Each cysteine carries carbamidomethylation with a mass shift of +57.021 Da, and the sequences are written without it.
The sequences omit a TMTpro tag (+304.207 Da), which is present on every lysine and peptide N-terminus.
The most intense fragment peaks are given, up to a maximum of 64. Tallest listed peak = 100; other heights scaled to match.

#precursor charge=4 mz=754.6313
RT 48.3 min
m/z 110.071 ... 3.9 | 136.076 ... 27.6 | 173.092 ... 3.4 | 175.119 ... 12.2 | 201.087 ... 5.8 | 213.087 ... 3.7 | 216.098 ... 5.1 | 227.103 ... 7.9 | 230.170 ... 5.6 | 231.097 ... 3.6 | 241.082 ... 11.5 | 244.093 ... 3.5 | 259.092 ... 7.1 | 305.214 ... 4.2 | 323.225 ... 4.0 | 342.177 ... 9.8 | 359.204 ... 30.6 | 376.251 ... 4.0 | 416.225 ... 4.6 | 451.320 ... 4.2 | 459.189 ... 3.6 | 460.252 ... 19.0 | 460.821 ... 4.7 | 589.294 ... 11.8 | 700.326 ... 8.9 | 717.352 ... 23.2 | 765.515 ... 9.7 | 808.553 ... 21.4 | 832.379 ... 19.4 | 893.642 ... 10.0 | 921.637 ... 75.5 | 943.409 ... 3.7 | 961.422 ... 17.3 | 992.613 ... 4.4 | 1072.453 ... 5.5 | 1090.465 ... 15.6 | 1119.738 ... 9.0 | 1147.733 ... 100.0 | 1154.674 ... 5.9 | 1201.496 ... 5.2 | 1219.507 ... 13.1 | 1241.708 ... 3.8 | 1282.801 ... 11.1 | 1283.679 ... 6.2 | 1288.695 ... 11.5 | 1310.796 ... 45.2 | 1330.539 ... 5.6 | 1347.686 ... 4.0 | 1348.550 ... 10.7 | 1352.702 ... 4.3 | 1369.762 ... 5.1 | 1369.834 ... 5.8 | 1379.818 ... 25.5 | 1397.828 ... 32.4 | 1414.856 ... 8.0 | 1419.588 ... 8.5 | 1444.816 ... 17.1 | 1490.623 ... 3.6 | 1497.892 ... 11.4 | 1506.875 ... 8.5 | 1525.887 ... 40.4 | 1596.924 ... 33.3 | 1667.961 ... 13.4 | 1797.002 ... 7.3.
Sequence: AKLPEYSQAAEEEEDQETPSR (almost certain)
Elemental formula: C116[13C]14H205N29[15N]4O48
Precursor error: -0.2 ppm
Intensity explained: 86%
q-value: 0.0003
Species: Rattus norvegicus
Peak labels:
m/z 110.071 ... 3.9 n/a | 136.076 ... 27.6 imm(Y) | 173.092 ... 3.4 int. AE-CO | 175.119 ... 12.2 y1+ | 201.087 ... 5.8 int. AE | 213.087 ... 3.7 int. ET-H2O | 216.098 ... 5.1 int. SQ | 227.103 ... 7.9 int. PE | 230.170 ... 5.6 n/a | 231.097 ... 3.6 int. ET | 241.082 ... 11.5 int. EE-H2O | 244.093 ... 3.5 int. DQ | 259.092 ... 7.1 int. EE | 305.214 ... 4.2 cleaved tag | 323.225 ... 4.0 n/a | 342.177 ... 9.8 y3-NH3+ | 359.204 ... 30.6 y3+ | 376.251 ... 4.0 b1+ | 416.225 ... 4.6 n/a | 451.320 ... 4.2 n/a | 459.189 ... 3.6 n/a | 460.252 ... 19.0 y4+ | 460.821 ... 4.7 n/a | 589.294 ... 11.8 y5+ | 700.326 ... 8.9 y6-NH3+ | 717.352 ... 23.2 y6+ | 765.515 ... 9.7 n/a | 808.553 ... 21.4 b2+ | 832.379 ... 19.4 y7+ | 893.642 ... 10.0 a3+ | 921.637 ... 75.5 b3+ | 943.409 ... 3.7 y8-H2O+ | 961.422 ... 17.3 y8+ | 992.613 ... 4.4 n/a | 1072.453 ... 5.5 y9-H2O+ | 1090.465 ... 15.6 y9+ | 1119.738 ... 9.0 a5+ | 1147.733 ... 100.0 b5+ | 1154.674 ... 5.9 n/a | 1201.496 ... 5.2 y10-H2O+ | 1219.507 ... 13.1 y10+ | 1241.708 ... 3.8 n/a | 1282.801 ... 11.1 a6+ | 1283.679 ... 6.2 n/a | 1288.695 ... 11.5 n/a | 1310.796 ... 45.2 b6+ | 1330.539 ... 5.6 y11-H2O+ | 1347.686 ... 4.0 n/a | 1348.550 ... 10.7 y11+ | 1352.702 ... 4.3 n/a | 1369.762 ... 5.1 n/a | 1369.834 ... 5.8 a7+ | 1379.818 ... 25.5 b7-H2O+ | 1397.828 ... 32.4 b7+ | 1414.856 ... 8.0 n/a | 1419.588 ... 8.5 y12+ | 1444.816 ... 17.1 n/a | 1490.623 ... 3.6 y13+ | 1497.892 ... 11.4 a8+ | 1506.875 ... 8.5 n/a | 1525.887 ... 40.4 b8+ | 1596.924 ... 33.3 b9+ | 1667.961 ... 13.4 b10+ | 1797.002 ... 7.3 b11+.

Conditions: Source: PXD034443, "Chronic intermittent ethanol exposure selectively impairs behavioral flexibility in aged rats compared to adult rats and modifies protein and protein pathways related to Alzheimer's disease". The specimen is from Rattus norvegicus. Recorded for this sample: material: hippocampus; time: young adult (8 weeks old at start); tmt mix: ethanol gavage and water gavage rats; fraction: 19. The protease used was trypsin. The instrument in this experiment was Q Exactive HF.